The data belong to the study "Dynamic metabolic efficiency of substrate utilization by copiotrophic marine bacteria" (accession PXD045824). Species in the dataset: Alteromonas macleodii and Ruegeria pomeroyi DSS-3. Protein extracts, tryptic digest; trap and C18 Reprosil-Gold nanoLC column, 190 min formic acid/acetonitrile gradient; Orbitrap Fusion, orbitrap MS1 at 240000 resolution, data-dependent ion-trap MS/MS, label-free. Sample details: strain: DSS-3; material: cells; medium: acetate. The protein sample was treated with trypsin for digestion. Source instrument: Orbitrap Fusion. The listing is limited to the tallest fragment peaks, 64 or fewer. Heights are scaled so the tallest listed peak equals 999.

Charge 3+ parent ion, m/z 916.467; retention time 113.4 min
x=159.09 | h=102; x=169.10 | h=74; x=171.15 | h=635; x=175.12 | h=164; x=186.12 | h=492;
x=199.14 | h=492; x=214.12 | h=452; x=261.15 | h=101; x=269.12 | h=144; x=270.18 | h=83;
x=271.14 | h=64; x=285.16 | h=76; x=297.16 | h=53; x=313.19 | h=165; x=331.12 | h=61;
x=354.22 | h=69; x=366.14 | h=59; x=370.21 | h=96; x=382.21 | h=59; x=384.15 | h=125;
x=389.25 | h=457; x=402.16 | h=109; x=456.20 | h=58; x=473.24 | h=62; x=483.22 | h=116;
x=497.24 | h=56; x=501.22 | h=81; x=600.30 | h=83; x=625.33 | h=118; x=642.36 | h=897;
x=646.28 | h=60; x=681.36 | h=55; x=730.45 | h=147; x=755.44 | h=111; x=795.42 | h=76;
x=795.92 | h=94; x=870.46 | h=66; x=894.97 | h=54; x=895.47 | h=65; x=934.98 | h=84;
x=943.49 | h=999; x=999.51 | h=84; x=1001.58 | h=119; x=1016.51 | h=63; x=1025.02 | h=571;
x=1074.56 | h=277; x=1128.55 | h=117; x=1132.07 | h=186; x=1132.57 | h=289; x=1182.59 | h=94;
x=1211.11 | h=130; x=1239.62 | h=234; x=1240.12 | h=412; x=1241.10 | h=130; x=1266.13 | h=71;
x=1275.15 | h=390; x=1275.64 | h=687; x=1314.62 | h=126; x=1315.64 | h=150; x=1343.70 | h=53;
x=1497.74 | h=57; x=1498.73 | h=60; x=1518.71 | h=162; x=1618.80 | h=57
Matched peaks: y1 +R at 175.12; y3 +LT at 389.25; y6 +ILD at 730.45; y8 +RD at 1001.58; y14^2 at 795.42; y16^2 +AQ at 894.97; y17^2 +P at 943.49; y18^2 +Y at 1025.02; y19^2 +V at 1074.56; y20^2 +D at 1132.07; y21^2 +T at 1182.59; y22^2 +G at 1211.11; y23^2 +G at 1239.62; y24^2 +A at 1275.15; b2 +VV at 199.14; b3 +A at 270.18; b7 at 600.30; y3-H2O^2 at 186.12; y11-NH3 at 1343.70; y17-NH3^2 at 934.98; y18-NH3^2 at 1016.51; y24-H2O^2 at 1266.13; b8-H2O at 681.36; a2 at 171.15; internal PA at 169.10; internal VAGG at 285.16; internal PAQ at 297.16; internal GGTD at 331.12; y14^2+i at 795.92; y16^2+i at 895.47; y20^2+i at 1132.57; y23^2+i at 1240.12
Candidate: VVAGGTDVYPAQGTAPFDRDILDLTR
ID confidence: 99%
Modified residues: none
Calculated monoisotopic mass: 2746.3926 Da
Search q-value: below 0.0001
Observed mass: 2746.379 Da
Stretches of unproven order: A11-Q12, G13-D18, R19-D20, I21-D23, L24-T25
Further peaks fit a co-eluting peptide: NVVGFWEEDIPGNINK [z=2] - b2 at 214.12; y2 at 261.15; b3 at 313.19; b4 at 370.21; y6 at 642.36; y7 at 755.44; y8 at 870.46; y9 at 999.51; y10 at 1128.55; y11 at 1314.62; y13 at 1518.71